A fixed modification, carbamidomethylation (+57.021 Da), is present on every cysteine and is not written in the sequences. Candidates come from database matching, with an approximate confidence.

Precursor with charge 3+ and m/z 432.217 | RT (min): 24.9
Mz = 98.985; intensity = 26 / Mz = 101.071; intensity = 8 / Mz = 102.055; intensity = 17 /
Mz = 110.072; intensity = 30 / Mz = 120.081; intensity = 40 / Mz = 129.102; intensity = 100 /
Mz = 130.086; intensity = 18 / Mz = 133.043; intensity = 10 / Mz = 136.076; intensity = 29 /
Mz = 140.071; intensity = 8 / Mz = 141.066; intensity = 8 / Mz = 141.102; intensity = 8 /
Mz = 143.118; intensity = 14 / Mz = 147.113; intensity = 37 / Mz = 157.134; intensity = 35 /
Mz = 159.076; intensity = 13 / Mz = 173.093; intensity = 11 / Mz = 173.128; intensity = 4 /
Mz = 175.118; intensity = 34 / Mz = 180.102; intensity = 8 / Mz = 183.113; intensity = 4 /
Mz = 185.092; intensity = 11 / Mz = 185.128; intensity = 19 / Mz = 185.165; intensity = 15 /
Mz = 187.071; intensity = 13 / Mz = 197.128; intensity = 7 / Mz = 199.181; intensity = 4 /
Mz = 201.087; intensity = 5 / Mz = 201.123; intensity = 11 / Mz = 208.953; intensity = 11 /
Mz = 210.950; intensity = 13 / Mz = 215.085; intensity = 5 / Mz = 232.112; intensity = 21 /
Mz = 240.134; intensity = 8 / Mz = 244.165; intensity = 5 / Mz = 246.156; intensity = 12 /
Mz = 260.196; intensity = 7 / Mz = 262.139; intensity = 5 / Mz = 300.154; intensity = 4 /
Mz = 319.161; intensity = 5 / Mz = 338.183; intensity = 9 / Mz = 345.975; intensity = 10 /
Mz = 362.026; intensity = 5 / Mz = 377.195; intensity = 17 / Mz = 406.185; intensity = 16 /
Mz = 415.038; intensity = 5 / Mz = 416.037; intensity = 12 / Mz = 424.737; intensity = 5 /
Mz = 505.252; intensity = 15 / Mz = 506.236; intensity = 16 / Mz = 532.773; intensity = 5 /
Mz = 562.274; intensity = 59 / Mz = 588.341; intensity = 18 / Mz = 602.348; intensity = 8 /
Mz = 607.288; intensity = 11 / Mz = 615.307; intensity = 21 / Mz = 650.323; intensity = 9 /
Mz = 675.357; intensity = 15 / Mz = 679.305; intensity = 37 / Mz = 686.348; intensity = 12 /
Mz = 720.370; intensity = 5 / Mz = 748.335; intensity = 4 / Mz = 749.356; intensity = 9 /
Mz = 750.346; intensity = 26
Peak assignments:
- y1, 175.118
- y2, 246.156
- y3, 377.195
- y4, 506.236
- y5, 607.288
- y6, 720.370
- y7^2+, 424.737
- y9^2+, 532.773
- a1, 102.055
Rank 1: ETSEKLTEMAR, 0.90
Cleavages seen: 8 of 10
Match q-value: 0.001
Organism: Nasonia vitripennis
Order not fixed by the main ion series: E1-T2, S3-E4

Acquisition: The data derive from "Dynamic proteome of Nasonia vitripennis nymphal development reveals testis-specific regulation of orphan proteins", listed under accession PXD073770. Taxon: Nasonia vitripennis. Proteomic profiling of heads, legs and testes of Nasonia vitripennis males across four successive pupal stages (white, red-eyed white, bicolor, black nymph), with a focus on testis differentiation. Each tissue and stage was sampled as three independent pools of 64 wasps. Digestion of the proteins employed trypsin. The experiment used Q Exactive HF as its mass spectrometer.